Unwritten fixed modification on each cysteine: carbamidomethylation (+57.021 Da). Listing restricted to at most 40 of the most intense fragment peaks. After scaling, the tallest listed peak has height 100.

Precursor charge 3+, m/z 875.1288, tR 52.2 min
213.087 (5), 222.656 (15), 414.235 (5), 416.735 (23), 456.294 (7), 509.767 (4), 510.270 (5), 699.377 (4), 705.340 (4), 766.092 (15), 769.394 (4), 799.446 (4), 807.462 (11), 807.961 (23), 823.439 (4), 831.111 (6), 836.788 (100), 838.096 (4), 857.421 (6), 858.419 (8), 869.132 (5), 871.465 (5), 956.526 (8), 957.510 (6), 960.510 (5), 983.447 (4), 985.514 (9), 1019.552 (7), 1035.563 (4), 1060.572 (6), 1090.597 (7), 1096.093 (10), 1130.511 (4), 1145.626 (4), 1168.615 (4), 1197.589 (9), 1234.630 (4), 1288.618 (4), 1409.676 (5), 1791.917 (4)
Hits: {"DPDVERPGILLIGTEADTTADRLR": 0.60}
Measured neutral mass: 2622.365 Da
Marked peaks: 222.656 y3^2, 416.735 y7^2, 509.767 y9^2, 956.526 y18^2, 766.092 y21^3, 836.788 y23^3, 213.087 b2, 1791.917 b17, 1288.618 y12-NH3, 869.132 parent-H2O^3, 510.270 y9^2 iso1

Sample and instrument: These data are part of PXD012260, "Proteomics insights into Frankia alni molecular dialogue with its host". This one is from Frankia alni ACN14a. Digestion of the proteins employed trypsin. Mass spectrometer used: Q Exactive.